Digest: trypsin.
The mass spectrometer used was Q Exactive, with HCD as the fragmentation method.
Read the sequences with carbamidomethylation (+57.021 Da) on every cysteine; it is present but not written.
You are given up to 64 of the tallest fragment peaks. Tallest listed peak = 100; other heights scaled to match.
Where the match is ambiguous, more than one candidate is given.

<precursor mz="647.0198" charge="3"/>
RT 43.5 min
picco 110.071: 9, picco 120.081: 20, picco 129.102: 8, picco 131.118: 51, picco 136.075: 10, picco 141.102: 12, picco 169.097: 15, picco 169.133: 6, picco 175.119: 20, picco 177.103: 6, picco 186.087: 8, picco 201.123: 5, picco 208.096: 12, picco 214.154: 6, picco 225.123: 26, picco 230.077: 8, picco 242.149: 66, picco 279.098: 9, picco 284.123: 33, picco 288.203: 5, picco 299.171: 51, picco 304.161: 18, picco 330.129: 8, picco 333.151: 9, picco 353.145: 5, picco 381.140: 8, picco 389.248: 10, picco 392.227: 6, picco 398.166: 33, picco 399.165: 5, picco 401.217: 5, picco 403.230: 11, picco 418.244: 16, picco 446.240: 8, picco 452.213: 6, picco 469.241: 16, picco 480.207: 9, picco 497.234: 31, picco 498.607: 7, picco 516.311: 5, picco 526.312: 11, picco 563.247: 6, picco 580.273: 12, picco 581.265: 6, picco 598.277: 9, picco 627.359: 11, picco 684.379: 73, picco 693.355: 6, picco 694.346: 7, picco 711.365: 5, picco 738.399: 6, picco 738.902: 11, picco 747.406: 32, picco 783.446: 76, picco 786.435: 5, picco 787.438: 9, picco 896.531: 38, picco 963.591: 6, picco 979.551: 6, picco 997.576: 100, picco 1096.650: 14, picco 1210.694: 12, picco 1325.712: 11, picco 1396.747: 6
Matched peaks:
y1: 175.12
y2: 288.20
y3: 389.25
y4: 526.31
y5: 627.36
y6: 684.38
y7: 783.45
y7 2+: 392.23
y8: 896.53
y9: 997.58
y10: 1096.65
y11: 1210.69
y12: 1325.71
y13: 1396.75
y14 2+: 747.41
b2: 242.15
b3: 299.17
b4: 446.24
y14-H2O 2+: 738.40
b2-NH3: 225.12
a2: 214.15
a4: 418.24
PA-CO internal: 141.10
PA internal: 169.10
QG internal: 186.09
VT internal: 201.12
DN internal: 230.08
PAD internal: 284.12
PADN internal: 398.17
PADNV internal: 497.23
immonium H: 110.07
immonium F: 120.08
y14-H2O 2+ isotope: 738.90
Candidates, best first:
  LQGFPADNVTIVGTHTLR (99%)
Calculated monoisotopic mass: 1938.0323 Da; Precursor error: +2.7 ppm; Residues whose order the peaks leave open: L1-Q2